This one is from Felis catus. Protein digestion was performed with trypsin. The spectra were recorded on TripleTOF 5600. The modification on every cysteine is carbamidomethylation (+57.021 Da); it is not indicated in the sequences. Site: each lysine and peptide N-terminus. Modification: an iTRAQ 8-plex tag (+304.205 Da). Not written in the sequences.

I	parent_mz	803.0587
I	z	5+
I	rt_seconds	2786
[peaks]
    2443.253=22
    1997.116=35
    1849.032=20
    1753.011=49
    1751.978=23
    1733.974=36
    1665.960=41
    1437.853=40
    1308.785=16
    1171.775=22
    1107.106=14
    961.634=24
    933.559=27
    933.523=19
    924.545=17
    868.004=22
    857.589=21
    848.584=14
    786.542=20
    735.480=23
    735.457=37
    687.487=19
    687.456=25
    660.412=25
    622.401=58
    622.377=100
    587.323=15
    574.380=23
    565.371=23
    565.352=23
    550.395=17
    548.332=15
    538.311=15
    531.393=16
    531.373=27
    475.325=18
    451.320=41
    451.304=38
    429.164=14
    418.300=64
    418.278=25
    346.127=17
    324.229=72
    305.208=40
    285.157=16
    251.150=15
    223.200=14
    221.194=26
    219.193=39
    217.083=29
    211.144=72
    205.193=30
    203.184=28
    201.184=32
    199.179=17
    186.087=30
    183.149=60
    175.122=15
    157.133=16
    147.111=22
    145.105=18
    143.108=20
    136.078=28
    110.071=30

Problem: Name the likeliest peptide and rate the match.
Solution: LLESKEELDSLMTDETIANVPILILGNK
Certainty: 0.99

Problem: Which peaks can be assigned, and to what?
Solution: 451.320 y1, 565.352 y2, 622.377 y3, 735.457 y4, 961.634 y6, 1171.775 y8, 418.300 b1, 531.373 b2, 660.412 b3, 1308.785 b6, 1437.853 b7, 1665.960 b9, 1753.011 b10, 933.523 b11++, 1997.116 b12, 1107.106 b14++, 2443.253 b16, 548.332 y2-NH3, 868.004 b10-H2O++, 1849.032 b11-NH3, 924.545 b11-H2O++, 285.157 int ANV, 324.229 int PIL, 550.395 int PILIL

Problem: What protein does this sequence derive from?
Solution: small monomeric GTPase (SAR1B, A0ABI7ZJK9), residues 108 to 135.

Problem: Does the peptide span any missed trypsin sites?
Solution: 1 found, after K5.